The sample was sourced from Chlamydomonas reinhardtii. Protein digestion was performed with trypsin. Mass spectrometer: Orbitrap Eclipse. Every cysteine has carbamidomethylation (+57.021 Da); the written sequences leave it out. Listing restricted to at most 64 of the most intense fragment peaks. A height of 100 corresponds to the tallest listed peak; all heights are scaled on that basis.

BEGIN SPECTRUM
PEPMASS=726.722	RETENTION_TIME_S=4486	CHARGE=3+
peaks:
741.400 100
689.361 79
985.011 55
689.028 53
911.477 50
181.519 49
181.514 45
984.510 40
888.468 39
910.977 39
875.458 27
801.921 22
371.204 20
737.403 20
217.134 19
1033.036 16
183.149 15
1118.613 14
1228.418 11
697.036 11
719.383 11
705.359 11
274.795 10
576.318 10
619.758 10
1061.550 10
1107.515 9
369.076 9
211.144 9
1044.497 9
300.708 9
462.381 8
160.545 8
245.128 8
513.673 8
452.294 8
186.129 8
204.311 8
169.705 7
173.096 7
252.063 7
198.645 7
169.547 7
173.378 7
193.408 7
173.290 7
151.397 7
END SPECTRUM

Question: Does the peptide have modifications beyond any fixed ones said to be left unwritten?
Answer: Modifications to report: none.

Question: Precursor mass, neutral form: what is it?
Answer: The calculation (m/z − 1.00728) × 3 returns 2177.144 Da.

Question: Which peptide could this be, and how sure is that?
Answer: LPFAFEWGLTKFPQVQNR, 99%

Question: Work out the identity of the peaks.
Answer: a2 at 183.149; b2 at 211.144; internal PF-CO at 217.134; internal PF at 245.128; y6 2+ at 371.204; b5 at 576.318; y17 3+ at 689.028; y17 3+ M+1 at 689.361; b6 at 705.359; b12 2+ at 719.383; y12 2+ at 737.403; y6 at 741.400; y13 2+ at 801.921; y14 2+ at 875.458; y7 at 888.468; y15 2+ at 910.977; y15 2+ M+1 at 911.477; y16 2+ at 984.510; y16 2+ M+1 at 985.011; y17 2+ at 1033.036; b9 at 1061.550